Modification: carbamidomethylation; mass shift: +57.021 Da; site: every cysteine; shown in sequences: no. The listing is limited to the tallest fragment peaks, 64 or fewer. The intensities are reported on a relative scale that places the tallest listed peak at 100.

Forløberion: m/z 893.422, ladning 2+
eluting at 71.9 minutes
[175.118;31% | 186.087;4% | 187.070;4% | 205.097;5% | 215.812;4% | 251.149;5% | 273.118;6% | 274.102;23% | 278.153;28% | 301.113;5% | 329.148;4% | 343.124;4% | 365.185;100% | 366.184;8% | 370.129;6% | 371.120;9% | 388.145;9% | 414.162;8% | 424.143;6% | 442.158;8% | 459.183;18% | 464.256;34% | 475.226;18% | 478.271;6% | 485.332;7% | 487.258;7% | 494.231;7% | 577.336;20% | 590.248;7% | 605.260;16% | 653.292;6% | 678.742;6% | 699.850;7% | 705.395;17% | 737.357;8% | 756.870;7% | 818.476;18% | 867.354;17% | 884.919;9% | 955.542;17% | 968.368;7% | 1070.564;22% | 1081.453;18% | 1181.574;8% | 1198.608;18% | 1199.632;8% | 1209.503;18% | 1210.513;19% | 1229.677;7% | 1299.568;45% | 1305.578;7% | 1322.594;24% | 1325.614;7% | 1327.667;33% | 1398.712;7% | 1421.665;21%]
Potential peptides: {"SGENAEQDHLQLVSMK": "99%"}
Modified residues: none
Elemental formula: C73H120N22O28S
Calculated monoisotopic mass: 1784.8363 Da
Matched intensity: 72%
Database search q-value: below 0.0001
Source protein: 2-isopropylmalate synthase (leuA, Q5LWC0)
Location: 385-400
Protein's organism: Ruegeria pomeroyi
Stretches of unproven order: S1-E3, M15-K16
Peak identities: y2 at 278.15, y3 at 365.19, y4 at 464.26, y5 at 577.34, y6 at 705.40, y7 at 818.48, y8 at 955.54, y8²⁺ at 478.27, y9 at 1070.56, y10 at 1198.61, y11 at 1327.67, y12 at 1398.71, y12²⁺ at 699.85, y13²⁺ at 756.87, b3 at 274.10, b4 at 388.15, b5 at 459.18, b9 at 968.37, b10 at 1081.45, b11 at 1209.50, b11²⁺ at 605.26, b12 at 1322.59, b13 at 1421.67, b4-NH3 at 371.12, b5-NH3 at 442.16, b12-NH3 at 1305.58, b12-NH3²⁺ at 653.29, parent-NH3²⁺ at 884.92, internal-NA at 186.09, internal-GE at 187.07, internal-HL at 251.15, internal-GEN at 301.11, internal-QDHL at 494.23, b11 M+1 at 1210.51

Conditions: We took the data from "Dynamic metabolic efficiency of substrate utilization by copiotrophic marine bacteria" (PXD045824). The study's record names Alteromonas macleodii and Ruegeria pomeroyi DSS-3. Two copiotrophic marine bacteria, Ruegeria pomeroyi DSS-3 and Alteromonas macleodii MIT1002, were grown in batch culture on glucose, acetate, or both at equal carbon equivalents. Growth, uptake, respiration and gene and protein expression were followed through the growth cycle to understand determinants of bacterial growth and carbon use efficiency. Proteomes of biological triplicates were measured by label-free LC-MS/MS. Sample details: strain: DSS-3; material: cells; medium: acetate. Digest: trypsin. Note that the instrument was Orbitrap Fusion.